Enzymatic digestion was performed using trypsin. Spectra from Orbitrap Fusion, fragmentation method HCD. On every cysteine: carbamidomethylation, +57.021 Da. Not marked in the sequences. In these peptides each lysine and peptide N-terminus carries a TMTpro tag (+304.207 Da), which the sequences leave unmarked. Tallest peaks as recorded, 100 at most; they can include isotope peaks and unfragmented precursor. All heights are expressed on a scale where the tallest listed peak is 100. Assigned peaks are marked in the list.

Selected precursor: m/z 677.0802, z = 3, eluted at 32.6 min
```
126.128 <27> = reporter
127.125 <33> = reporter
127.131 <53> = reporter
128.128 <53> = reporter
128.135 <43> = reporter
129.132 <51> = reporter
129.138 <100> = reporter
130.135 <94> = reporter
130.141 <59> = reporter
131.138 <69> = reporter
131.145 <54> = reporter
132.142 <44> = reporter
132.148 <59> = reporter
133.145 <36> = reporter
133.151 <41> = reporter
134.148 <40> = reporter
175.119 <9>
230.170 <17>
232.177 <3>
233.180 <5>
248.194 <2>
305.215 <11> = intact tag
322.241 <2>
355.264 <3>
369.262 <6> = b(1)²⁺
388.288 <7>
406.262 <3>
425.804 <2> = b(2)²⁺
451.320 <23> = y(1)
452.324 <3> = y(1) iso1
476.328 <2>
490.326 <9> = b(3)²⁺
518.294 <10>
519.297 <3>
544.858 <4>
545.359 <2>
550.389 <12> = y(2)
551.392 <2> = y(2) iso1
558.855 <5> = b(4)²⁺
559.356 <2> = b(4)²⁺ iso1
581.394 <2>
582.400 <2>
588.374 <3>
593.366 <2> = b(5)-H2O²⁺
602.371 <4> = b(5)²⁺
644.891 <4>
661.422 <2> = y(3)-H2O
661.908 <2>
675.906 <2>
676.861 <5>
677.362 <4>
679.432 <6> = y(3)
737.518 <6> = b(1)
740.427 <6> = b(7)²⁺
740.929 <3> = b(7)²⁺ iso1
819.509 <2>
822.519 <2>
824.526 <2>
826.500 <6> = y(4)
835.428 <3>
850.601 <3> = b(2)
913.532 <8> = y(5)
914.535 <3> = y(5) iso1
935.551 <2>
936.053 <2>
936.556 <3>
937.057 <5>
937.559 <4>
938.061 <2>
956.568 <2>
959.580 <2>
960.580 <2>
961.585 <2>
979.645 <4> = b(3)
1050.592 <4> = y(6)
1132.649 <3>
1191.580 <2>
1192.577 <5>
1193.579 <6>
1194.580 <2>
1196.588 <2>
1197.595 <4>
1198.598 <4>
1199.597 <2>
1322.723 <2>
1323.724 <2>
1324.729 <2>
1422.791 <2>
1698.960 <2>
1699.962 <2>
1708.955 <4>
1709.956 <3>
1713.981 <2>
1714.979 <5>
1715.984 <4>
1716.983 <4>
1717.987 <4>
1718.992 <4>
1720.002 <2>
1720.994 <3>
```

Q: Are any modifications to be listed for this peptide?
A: Nope.

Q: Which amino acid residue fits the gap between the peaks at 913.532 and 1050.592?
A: With a residue mass of 137.059, histidine (H) matches the gap of 137.060.

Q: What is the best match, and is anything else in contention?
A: KIEHSFEVK
Estimated probability: 99%

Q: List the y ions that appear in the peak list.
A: y1, y2, y3, y4, y5 and y6.

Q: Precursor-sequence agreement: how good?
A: Theoretical m/z 677.0803; mass error -0.1 ppm.